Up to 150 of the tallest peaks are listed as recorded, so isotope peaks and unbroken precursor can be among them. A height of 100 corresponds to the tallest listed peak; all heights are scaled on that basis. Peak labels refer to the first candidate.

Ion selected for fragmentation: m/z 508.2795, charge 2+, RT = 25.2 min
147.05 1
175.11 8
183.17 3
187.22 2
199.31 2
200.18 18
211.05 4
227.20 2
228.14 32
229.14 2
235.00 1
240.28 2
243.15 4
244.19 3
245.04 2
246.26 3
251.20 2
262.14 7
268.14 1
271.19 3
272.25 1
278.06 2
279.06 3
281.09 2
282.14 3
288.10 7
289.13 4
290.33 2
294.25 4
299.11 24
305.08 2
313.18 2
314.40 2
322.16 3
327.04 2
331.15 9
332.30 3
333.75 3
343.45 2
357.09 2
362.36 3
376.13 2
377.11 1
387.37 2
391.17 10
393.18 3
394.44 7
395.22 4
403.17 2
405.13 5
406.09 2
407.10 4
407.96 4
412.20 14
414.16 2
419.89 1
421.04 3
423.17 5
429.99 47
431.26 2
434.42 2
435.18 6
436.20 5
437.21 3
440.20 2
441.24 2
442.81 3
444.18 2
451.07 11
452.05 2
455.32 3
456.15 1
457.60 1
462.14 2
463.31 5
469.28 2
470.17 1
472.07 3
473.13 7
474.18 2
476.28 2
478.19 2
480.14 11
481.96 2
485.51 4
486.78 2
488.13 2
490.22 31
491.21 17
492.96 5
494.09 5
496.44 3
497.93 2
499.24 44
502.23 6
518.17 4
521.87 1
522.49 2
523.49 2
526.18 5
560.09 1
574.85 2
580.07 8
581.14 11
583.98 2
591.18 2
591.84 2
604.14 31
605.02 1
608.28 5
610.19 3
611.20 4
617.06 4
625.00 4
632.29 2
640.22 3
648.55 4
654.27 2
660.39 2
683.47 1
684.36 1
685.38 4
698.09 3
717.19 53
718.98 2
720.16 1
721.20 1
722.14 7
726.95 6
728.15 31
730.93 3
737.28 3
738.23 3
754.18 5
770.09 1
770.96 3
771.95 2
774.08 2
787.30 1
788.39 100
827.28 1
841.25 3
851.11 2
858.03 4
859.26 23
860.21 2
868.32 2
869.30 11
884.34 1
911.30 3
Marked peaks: 788.39 y7; 717.19 y6; 499.24 precursor-H2O++; 228.14 b2; 490.22 y4; 604.14 y5; 299.11 b3; 200.18 a2; 412.20 b4; 391.17 y3; 175.11 y1; 262.14 y2; 526.18 b5; 608.28 b6-NH3; 211.05 b2-NH3; 271.19 a3; 282.14 b3-NH3; 281.09 b3-H2O; 605.02 y5 M+1
First choice: NLALNVESR
Confidence: 99%
Monoisotopic mass: 1014.5458 Da
Share of listed intensity explained: 44%
Cleavages seen: 7 of 8
Neutral mass: 1014.544 Da

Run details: enzyme=trypsin. The instrument in this experiment was Orbitrap Fusion Lumos; ions were fragmented by CID. Fragment tolerance: 0.5 m/z.